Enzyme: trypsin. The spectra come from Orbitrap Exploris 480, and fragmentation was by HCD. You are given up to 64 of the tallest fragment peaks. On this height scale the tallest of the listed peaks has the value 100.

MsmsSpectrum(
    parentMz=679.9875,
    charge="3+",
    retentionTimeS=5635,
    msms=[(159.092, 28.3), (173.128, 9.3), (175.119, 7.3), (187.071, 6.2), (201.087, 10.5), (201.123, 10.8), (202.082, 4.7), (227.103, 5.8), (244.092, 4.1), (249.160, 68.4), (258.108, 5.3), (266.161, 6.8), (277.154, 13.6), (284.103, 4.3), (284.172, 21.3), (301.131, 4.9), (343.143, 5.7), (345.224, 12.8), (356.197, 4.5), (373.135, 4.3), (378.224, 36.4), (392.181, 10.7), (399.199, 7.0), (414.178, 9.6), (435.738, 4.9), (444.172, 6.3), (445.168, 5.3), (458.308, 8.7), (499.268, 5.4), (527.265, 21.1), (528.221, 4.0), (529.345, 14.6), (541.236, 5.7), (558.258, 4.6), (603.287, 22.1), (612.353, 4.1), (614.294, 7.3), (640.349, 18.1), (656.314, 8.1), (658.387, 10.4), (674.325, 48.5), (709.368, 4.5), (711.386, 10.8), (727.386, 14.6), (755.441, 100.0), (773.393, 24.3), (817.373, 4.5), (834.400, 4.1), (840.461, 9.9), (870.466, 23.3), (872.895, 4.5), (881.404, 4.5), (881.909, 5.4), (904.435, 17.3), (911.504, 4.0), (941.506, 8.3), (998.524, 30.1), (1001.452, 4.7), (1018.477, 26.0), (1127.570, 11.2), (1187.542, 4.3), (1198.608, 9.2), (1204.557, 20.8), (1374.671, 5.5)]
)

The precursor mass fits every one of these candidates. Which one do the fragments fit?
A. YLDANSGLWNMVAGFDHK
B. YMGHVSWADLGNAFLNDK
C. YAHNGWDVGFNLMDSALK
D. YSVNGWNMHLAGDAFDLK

Candidate A.

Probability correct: 99%
Peak assignments: 159.09 -> Imm-W | 187.07 -> internal DA | 202.08 -> internal NS | 249.16 -> a2 | 266.16 -> y2-H2O | 277.15 -> b2 | 284.17 -> y2 | 301.13 -> internal WN | 392.18 -> b3 | 399.20 -> y3 | 603.29 -> y5 | 656.31 -> y6-H2O | 674.33 -> y6 | 773.39 -> y7 | 817.37 -> b8-NH3 | 834.40 -> b8 | 872.90 -> y16-NH3 2+ | 881.40 -> y16 2+ | 881.91 -> y16 2+ isotope | 904.44 -> y8 | 1001.45 -> y9-NH3 | 1018.48 -> y9 | 1204.56 -> y10 | 1374.67 -> y12
Probable co-eluting peptide: LSPGGMALLAEGADPEALGLR (3+, m/z 680.03): 175.12 -> y1 | 201.12 -> b2 | 345.22 -> y3 | 458.31 -> y4 | 529.35 -> y5 | 614.29 -> b7 | 658.39 -> y6 | 755.44 -> y7 | 840.46 -> b9 | 870.47 -> y8 | 911.50 -> b10 | 941.51 -> y9 | 998.52 -> y10 | 1127.57 -> y11 | 1198.61 -> y12